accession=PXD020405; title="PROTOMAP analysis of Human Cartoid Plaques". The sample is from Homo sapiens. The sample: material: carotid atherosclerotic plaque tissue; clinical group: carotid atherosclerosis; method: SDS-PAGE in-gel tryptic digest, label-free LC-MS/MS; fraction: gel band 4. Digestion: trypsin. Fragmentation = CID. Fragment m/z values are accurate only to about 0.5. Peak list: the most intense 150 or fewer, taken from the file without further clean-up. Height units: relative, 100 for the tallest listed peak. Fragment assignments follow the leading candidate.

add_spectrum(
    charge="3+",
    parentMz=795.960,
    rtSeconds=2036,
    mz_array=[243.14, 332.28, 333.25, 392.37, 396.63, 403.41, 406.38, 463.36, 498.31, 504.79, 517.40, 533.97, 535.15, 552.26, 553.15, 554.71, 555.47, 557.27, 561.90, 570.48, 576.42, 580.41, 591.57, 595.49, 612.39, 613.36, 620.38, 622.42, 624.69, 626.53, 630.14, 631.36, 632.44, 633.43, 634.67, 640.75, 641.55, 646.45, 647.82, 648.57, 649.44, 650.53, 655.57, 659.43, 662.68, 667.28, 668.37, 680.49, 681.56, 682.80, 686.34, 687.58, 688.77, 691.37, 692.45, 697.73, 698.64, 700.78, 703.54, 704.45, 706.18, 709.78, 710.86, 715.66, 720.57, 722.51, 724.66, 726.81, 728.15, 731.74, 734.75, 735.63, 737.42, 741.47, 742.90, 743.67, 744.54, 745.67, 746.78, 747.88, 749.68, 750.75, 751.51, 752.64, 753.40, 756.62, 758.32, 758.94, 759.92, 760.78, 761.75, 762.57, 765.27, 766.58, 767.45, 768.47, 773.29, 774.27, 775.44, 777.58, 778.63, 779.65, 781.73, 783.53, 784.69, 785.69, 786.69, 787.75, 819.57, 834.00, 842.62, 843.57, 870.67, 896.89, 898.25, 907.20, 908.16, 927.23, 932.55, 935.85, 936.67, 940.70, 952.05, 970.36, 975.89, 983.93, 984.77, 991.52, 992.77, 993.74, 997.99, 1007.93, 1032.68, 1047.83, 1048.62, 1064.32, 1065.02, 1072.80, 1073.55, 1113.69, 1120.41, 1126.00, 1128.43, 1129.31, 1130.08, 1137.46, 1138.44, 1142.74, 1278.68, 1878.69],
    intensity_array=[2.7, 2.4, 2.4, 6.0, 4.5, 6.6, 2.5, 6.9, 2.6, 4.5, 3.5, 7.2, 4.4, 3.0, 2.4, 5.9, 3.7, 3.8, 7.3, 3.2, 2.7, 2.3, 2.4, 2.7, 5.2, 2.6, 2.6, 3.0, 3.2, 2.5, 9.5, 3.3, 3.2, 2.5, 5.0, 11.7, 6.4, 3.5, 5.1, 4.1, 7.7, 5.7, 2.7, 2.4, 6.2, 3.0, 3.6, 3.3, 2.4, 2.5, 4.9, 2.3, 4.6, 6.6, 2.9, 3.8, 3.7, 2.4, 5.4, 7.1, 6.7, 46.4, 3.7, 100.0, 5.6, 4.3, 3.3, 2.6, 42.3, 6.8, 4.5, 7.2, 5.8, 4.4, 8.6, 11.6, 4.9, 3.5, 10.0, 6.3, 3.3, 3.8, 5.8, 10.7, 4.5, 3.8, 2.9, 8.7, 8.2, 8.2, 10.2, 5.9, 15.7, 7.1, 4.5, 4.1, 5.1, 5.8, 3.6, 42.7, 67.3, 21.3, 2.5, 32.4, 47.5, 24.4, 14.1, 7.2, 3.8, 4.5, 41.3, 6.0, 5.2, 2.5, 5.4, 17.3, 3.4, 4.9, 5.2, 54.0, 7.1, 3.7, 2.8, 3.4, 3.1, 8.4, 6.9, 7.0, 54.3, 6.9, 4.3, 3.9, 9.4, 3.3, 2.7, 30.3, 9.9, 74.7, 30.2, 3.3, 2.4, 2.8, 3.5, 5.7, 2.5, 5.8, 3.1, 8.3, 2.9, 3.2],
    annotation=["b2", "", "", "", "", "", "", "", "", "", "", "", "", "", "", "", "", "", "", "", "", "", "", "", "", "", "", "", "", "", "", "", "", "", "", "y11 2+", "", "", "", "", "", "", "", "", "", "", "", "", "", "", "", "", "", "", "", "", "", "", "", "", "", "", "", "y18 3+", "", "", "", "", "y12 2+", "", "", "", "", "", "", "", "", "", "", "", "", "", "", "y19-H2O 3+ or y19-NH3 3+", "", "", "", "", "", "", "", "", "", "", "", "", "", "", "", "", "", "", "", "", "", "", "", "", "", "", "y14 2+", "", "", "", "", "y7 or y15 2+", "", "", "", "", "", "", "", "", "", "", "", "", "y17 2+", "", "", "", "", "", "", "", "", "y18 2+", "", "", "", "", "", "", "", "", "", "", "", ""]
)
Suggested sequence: LEC(+57.02)NGENDC(+71.04)GDNSDERDC(+57.02)GR [90%]
Elemental formula: C86H136N32O42S3; Calculated monoisotopic mass: 2384.8652 Da; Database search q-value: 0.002; Protein match: Complement component C6 (C6, P13671); Position in protein: 156-175; Precursor neutral mass: 2384.858 Da; Stretches of unproven order: L1-E2, N4-E6, N7-D8, G10-R20